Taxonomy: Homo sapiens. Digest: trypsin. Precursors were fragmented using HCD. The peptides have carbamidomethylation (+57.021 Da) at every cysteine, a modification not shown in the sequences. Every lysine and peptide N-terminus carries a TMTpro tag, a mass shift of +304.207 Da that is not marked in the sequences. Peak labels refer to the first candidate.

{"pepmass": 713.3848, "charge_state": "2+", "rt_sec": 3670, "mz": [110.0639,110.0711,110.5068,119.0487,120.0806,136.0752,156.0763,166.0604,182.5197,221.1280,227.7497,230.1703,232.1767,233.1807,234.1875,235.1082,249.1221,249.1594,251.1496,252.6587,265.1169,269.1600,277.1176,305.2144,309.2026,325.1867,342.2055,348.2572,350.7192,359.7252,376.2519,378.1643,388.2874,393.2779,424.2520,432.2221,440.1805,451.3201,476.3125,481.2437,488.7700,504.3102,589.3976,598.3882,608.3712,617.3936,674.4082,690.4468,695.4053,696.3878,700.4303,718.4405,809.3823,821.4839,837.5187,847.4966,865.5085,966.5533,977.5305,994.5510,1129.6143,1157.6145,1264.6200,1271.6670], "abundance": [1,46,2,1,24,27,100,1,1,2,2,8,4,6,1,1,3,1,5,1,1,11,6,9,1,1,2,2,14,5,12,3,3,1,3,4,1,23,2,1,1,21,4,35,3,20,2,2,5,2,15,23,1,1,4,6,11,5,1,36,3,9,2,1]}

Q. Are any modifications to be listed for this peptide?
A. No.

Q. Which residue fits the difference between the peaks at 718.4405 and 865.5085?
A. Measured gap 147.0680 versus residue mass 147.0684: a match to phenylalanine (F).

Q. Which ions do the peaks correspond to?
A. 156.0763 -> y1, 110.0711 -> imm(H), 994.5510 -> b6, 136.0752 -> imm(Y), 120.0806 -> imm(F), 718.4405 -> b4, 504.3102 -> b2, 617.3936 -> b3, 700.4303 -> b4-H2O, 376.2519 -> b1, 865.5085 -> b5, 269.1600 -> y2, 1157.6145 -> b7, 305.2144 -> tag ion, 847.4966 -> b5-H2O, 277.1176 -> int. FE, 251.1496 -> y2-H2O, 966.5533 -> a6, 837.5187 -> a5, 589.3976 -> a3, 432.2221 -> y3, 1129.6143 -> a7, 249.1221 -> int. TF, 378.1643 -> int. TFE, 348.2572 -> a1, 221.1280 -> int. TF-CO, 690.4468 -> a4, 476.3125 -> a2, 977.5305 -> b6-NH3, 440.1805 -> int. FEY, 809.3823 -> y6

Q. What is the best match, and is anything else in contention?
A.
1. AQLTFEYLH (99%)

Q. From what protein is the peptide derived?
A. ATPase MORC2 (MORC2, Q9Y6X9), residues 12 to 20.

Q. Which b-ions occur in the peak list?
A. b1, b2, b3, b4, b5, b6 and b7.